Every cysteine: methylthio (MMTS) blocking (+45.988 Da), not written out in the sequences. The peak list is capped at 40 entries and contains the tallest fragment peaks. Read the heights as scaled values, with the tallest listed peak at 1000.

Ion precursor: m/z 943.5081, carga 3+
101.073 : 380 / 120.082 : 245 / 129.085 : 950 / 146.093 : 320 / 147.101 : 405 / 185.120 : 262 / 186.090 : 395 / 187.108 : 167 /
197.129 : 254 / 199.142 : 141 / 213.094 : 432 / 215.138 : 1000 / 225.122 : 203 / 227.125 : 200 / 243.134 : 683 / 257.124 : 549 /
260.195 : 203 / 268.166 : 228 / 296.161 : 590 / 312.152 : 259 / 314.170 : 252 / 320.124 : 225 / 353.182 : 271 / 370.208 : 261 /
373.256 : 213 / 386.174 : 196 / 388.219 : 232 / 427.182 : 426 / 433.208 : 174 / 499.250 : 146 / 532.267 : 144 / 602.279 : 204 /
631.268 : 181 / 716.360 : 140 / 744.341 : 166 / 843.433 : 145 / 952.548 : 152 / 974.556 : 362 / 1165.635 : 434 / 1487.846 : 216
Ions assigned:
- y2+, 260.195
- y8+, 974.556
- y14+, 1487.846
- y18++, 952.548
- y22++, 1165.635
- b2+, 243.134
- b3+, 314.170
- b5+, 499.250
- b2-H2O+, 225.122
- b3-H2O+, 296.161
- b4-H2O+, 353.182
- a2+, 215.138
- internal AGQ, 257.124
- internal DGF, 320.124
- internal LAGQ, 370.208
- internal PDVD, 427.182
- internal DGFL, 433.208
- internal PEFID, 602.279
- internal PDVDGF, 631.268
- immonium F, 120.082
Potential peptides:
1. ELAGQPDVDGFLVGGASLKPEFIDIIK | 0.90
Elemental formula: C130H206N30O40
Monoisotopic mass: 2827.5008 Da
Precursor mass error: +0.6 ppm
Intensity explained: 55%
Bonds covered: 7 of 26
Measured neutral mass: 2827.502 Da

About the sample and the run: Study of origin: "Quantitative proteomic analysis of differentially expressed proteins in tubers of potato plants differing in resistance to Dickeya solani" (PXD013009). The sample was taken from Solanum tuberosum. The study compares tuber proteomes of potato cultivars and diploid Solanum hybrid clones that are highly resistant or susceptible to the soft-rot bacterium Dickeya solani. Tubers were wounded and inoculated with bacteria, mock-inoculated with water, or left intact, and sampled 8 hours later for label-free proteomics. The protease used was trypsin. Instrument: Q Exactive.